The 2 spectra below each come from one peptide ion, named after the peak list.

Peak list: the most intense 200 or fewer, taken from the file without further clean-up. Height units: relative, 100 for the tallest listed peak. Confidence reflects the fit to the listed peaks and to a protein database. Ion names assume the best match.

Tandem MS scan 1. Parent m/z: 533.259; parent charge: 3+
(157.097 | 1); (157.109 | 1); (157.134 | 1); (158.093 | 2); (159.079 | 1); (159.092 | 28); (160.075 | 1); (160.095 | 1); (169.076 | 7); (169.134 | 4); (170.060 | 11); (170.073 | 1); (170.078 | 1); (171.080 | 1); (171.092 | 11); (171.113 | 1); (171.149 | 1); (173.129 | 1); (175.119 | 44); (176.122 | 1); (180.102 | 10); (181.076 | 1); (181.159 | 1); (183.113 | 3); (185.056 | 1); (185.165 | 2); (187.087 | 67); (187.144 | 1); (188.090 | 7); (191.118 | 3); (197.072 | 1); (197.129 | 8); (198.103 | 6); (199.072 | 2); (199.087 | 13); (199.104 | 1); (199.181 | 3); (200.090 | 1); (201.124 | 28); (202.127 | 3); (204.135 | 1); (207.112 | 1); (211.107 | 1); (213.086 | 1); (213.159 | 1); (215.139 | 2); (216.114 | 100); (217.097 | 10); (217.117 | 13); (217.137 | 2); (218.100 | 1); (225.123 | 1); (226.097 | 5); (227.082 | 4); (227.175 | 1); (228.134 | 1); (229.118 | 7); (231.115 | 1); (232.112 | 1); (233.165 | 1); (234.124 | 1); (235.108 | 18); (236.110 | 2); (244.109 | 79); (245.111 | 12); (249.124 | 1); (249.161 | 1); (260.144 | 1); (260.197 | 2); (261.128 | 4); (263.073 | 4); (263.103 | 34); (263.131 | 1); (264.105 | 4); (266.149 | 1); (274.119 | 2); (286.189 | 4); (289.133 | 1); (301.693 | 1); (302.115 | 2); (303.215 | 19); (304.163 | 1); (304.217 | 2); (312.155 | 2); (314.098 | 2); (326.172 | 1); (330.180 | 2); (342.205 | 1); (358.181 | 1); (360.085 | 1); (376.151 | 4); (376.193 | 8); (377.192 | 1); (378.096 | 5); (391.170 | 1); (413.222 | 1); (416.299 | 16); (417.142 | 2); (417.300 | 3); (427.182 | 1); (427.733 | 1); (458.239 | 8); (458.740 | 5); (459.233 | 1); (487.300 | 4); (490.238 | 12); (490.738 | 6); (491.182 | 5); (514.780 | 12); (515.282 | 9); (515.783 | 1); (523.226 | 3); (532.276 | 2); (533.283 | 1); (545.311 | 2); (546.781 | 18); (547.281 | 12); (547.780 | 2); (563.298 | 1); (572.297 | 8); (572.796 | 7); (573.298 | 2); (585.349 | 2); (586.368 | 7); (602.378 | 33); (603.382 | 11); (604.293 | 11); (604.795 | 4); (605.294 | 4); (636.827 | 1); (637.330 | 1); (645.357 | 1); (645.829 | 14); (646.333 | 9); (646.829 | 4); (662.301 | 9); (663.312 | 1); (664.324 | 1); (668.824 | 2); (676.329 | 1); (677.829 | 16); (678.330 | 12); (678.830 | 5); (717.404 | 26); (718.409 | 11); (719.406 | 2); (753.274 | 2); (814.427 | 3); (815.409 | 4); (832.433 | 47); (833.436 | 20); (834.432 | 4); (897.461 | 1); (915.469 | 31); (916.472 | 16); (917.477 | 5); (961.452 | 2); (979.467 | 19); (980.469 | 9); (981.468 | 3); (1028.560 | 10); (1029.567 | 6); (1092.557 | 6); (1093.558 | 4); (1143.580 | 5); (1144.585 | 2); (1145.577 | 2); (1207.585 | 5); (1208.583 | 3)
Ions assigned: 175.119 is y1 +R, 303.215 is y2 +K, 416.299 is y3 +L, 602.378 is y4 +W, 301.693 is y4^2+, 717.404 is y5 +D, 832.433 is y6 +D, 979.467 is y7 +M[Oxidation], 490.238 is y7^2+, 1092.557 is y8 +L, 546.781 is y8^2+, 1207.585 is y9 +D, 604.293 is y9^2+, 677.829 is y10^2+ +F, 244.109 is b2 +GW, 157.109 is y1-H2O, 158.093 is y1-NH3, 286.189 is y2-NH3, 585.349 is y4-NH3, 814.427 is y6-H2O, 815.409 is y6-NH3, 915.469 is y7-CH4SO, 961.452 is y7-H2O, 458.239 is y7-CH4SO^2+, 1028.560 is y8-CH4SO, 514.780 is y8-CH4SO^2+, 1143.580 is y9-CH4SO, 572.297 is y9-CH4SO^2+, 645.829 is y10-CH4SO^2+, 668.824 is y10-H2O^2+, 226.097 is b2-H2O, 216.114 is a2, 201.124 is internal DL-CO, 229.118 is internal DL, 235.108 is internal FD-CO, 261.128 is internal LM[Oxidation], 263.103 is internal FD, 274.119 is internal DW-CO, 302.115 is internal DW, 378.096 is internal M[Oxidation]DD, 417.142 is internal DDW, 491.182 is internal DLM[Oxidation]D, 523.226 is internal FDLM[Oxidation], 159.092 is immonium W, 160.095 is immonium W 13C, 176.122 is y1 13C, 202.127 is internal DL-CO 13C, 217.117 is a2 13C, 236.110 is internal FD-CO 13C, 245.111 is b2 13C, 264.105 is internal FD 13C, 304.217 is y2 13C, 417.300 is y3 13C, 458.740 is y7-CH4SO^2+ 13C, 490.738 is y7^2+ 13C, 515.282 is y8-CH4SO^2+ 13C, 515.783 is y8-CH4SO^2+ 13C2, 547.281 is y8^2+ 13C, 547.780 is y8^2+ 13C2, 572.796 is y9-CH4SO^2+ 13C, 573.298 is y9-CH4SO^2+ 13C2, 603.382 is y4 13C, 604.795 is y9^2+ 13C, 605.294 is y9^2+ 13C2, 646.333 is y10-CH4SO^2+ 13C, 646.829 is y10-CH4SO^2+ 13C2, 678.330 is y10^2+ 13C, 678.830 is y10^2+ 13C2, 718.409 is y5 13C, 719.406 is y5 13C2, 833.436 is y6 13C, 834.432 is y6 13C2, 916.472 is y7-CH4SO 13C, 917.477 is y7-CH4SO 13C2, 980.469 is y7 13C, 981.468 is y7 13C2, 1029.567 is y8-CH4SO 13C, 1093.558 is y8 13C, 1144.585 is y9-CH4SO 13C, 1208.583 is y9 13C
Interpretation: GWFDLM[Oxidation]DDWLKR (very high)

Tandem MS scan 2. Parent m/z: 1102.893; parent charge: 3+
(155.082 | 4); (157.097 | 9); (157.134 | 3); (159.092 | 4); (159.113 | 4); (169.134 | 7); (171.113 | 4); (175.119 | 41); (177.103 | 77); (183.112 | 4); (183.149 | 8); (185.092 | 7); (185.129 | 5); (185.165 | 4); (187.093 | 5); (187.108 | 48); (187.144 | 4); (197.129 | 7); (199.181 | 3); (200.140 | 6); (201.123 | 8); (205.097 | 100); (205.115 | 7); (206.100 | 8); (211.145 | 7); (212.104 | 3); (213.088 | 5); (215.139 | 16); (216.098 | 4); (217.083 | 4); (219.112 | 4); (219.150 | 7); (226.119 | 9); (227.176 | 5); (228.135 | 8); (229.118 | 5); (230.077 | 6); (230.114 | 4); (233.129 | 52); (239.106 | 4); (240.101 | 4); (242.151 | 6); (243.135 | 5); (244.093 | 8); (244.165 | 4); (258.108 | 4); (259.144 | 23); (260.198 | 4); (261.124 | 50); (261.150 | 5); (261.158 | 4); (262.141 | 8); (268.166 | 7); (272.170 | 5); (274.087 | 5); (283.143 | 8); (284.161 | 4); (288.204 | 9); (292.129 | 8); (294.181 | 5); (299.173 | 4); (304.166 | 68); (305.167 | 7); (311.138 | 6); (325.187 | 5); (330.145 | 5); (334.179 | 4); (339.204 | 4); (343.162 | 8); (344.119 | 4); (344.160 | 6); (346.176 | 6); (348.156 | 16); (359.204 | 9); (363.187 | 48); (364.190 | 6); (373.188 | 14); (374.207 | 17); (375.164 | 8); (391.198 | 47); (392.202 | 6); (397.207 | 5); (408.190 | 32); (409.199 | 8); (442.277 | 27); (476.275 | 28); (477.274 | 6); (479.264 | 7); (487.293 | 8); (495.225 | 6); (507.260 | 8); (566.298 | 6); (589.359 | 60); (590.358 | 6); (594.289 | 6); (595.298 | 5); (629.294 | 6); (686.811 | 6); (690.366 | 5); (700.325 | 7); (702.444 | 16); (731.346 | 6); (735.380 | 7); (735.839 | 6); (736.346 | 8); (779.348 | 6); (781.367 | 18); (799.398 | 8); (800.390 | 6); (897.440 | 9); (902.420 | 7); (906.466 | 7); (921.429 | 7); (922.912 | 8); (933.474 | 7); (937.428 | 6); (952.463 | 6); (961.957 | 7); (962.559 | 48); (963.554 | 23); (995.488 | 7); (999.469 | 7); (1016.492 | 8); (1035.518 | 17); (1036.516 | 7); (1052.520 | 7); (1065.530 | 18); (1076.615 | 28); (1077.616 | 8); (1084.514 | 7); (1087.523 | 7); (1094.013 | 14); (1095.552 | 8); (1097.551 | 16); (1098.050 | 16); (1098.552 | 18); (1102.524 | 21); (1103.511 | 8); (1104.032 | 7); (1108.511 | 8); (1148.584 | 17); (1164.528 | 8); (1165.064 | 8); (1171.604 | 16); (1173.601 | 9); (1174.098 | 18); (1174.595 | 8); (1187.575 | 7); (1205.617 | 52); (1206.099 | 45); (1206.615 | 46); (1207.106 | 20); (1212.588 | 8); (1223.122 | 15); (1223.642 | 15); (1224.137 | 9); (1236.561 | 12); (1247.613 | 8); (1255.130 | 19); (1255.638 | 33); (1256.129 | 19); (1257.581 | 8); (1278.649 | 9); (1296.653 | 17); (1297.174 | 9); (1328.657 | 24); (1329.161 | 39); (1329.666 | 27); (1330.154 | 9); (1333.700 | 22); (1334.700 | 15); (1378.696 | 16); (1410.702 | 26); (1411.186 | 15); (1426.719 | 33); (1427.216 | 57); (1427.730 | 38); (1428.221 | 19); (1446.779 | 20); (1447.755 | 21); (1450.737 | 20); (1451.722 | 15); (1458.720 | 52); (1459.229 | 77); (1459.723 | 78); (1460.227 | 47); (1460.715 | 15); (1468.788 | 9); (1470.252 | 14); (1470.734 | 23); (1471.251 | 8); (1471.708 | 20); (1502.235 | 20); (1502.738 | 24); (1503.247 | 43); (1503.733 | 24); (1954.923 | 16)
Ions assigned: 262.141 is y2 +DK, 363.187 is y3 +T, 476.275 is y4 +I, 589.359 is y5 +L, 702.444 is y6 +I, 962.559 is y8 +PY, 1076.615 is y9 +N, 1205.617 is y10 +E, 1333.700 is y11 +Q, 1446.779 is y12 +L, 1097.551 is y18^2+, 1255.130 is y21^2+ +VTD, 1328.657 is y22^2+ +F, 1458.720 is y24^2+ +PY, 1502.235 is y25^2+ +S, 205.097 is b2 +GF, 304.166 is b3 +V, 391.198 is b4 +S, 897.440 is b8, 1223.122 is y21-CH4SO^2+, 1426.719 is y24-CH4SO^2+, 373.188 is b4-H2O, 1164.528 is b20-NH3^2+, 177.103 is a2, 157.097 is internal SP-CO, 159.113 is internal VS-CO, 183.112 is internal VT-H2O, 185.092 is internal SP, 187.108 is internal VS, 187.144 is internal IT-CO, 197.129 is internal IT-H2O, 199.181 is internal IL-CO, 201.123 is internal VT, 212.104 is internal NP, 215.139 is internal IT, 216.098 is internal EN-CO, 217.083 is internal TD, 227.176 is internal IL, 229.118 is internal EV, 230.114 is internal QE-CO, 233.129 is internal PY-CO, 242.151 is internal LQ, 244.093 is internal EN, 258.108 is internal QE, 261.124 is internal PY, 283.143 is internal YF-CO, 284.161 is internal VSP, 311.138 is internal YF, 330.145 is internal SPY-H2O, 334.179 is internal FVS, 348.156 is internal SPY, 374.207 is internal PYI, 375.164 is internal NPY, 408.190 is internal PYF, 487.293 is internal PYIL, 495.225 is internal SPYF, 507.260 is internal PYFV, 206.100 is b2 13C, 305.167 is b3 13C, 364.190 is y3 13C, 392.202 is b4 13C, 477.274 is y4 13C, 590.358 is y5 13C, 1077.616 is y9 13C, 1098.050 is y18^2+ 13C, 1098.552 is y18^2+ 13C2, 1206.615 is y10 13C, 1255.638 is y21^2+ 13C, 1256.129 is y21^2+ 13C2, 1329.161 is y22^2+ 13C, 1329.666 is y22^2+ 13C2, 1334.700 is y11 13C, 1427.216 is y24-CH4SO^2+ 13C, 1459.229 is y24^2+ 13C, 1459.723 is y24^2+ 13C2, 1460.227 is y24^2+ 13C3, 1502.738 is y25^2+ 13C, 1503.247 is y25^2+ 13C2
Interpretation: GFVSPYFVTDTDRM[Oxidation]EVLQENPYILITDK (very high)

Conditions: Proteolysis: trypsin. The spectra were recorded on Q Exactive.